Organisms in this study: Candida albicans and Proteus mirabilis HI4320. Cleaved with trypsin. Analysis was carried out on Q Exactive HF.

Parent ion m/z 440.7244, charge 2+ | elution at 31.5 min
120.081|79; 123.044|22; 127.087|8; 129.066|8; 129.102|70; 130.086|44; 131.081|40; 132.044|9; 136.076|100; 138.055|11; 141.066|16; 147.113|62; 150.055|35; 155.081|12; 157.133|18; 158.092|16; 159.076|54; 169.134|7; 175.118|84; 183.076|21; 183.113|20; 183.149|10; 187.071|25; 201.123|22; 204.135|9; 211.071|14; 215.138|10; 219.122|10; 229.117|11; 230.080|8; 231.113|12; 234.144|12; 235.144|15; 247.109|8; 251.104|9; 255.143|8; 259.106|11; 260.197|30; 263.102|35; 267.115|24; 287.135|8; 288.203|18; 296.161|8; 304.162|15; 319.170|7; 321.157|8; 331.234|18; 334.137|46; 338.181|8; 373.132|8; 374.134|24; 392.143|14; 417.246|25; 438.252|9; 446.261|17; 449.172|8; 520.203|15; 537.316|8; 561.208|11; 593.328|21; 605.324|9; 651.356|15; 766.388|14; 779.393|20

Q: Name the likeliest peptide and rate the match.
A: TGEFDAIK, probability 99%

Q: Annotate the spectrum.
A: 120.081: Imm-F | 129.102: y1-H2O | 130.086: y1-NH3 | 131.081: a2 | 141.066: b2-H2O | 147.113: y1 | 159.076: b2 | 260.197: y2 | 331.234: y3 | 334.137: int GEF | 374.134: int EFD-H2O | 392.143: int EFD | 446.261: y4 | 593.328: y5 | 779.393: y7

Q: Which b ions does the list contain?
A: b2.

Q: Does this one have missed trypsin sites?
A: There are none.

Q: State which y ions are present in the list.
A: y1, y2, y3, y4, y5 and y7.

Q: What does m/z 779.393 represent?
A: m/z 779.393 = y7; the last 7 residues (GEFDAIK), charge 1+.